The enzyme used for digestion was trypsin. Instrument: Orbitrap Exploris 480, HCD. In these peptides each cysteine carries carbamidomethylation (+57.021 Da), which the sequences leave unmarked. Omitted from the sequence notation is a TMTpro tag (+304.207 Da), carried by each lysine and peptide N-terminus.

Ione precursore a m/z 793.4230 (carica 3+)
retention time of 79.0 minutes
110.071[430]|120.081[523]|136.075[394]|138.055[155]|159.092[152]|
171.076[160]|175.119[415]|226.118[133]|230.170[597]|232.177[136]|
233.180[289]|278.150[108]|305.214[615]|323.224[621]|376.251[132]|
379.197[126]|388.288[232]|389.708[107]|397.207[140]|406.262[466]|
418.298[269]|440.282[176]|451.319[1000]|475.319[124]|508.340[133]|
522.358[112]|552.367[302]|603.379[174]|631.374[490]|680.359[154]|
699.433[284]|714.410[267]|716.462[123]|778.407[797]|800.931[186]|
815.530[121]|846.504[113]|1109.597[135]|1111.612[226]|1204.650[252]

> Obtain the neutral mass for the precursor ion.
The expression (m/z − 1.00728) × 3 evaluates to 2377.247 Da.

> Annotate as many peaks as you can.
- y1, 451.32
- y2, 552.37
- y3, 699.43
- y4, 846.50
- y8, 1204.65
- y12++, 800.93
- b1, 406.26
- b3, 631.37
- b4, 778.41
- b4-CH4SO, 714.41
- a2, 475.32
- a3, 603.38
- PQ internal, 226.12
- PPTT internal, 397.21
- immonium F, 120.08
- whole tag, 305.21

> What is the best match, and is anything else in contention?
TPQM[+15.9949]PPTTPSSSFFTK - 99%

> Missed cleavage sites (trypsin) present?
None were missed.

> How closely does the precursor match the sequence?
The calculated value is m/z 793.4234, and the resulting error is -0.5 ppm.